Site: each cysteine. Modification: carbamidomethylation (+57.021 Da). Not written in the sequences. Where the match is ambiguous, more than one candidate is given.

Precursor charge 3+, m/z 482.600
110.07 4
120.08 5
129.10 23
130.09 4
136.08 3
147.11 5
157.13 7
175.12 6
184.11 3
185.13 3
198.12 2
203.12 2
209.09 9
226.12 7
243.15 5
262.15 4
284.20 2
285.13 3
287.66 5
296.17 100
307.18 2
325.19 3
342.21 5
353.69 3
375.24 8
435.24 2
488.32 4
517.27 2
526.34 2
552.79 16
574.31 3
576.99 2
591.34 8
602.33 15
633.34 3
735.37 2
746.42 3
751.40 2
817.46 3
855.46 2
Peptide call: NKVAIVDDPRYR
Estimated confidence: 99%
Elemental formula: C63H104N20O19
Monoisotopic mass: 1444.7787 Da
Backbone bonds with an ion: 7 of 11
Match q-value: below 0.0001
Protein: Myosin-binding protein C, slow-type (Mybpc1, A0A571BEN1)
Protein positions: 1052-1063
Assigned peaks: y1 +R = 175.12 | y4 +PRY = 591.34 | y4^2 = 296.17 | y5^2 +D = 353.69 | y8^2 +IVD = 517.27 | y9^2 +A = 552.79 | y10^2 +V = 602.33 | b2 +NK = 243.15 | b3 +V = 342.21 | b5 +AI = 526.34 | b8 +VDD = 855.46 | y4-17 = 574.31 | y4-17^2 = 287.66 | b2-17 = 226.12 | b3-17 = 325.19 | b4-18^2 = 198.12 | int(AI-28) = 157.13 | int(AI) = 185.13 | int(VAI) = 284.20 | Y immonium = 136.08

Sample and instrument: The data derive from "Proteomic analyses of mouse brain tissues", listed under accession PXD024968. The sample material stems from Mus musculus. Proteins were subjected to digestion with trypsin. Mass spectrometer: Q Exactive HF. Fragmentation method: HCD.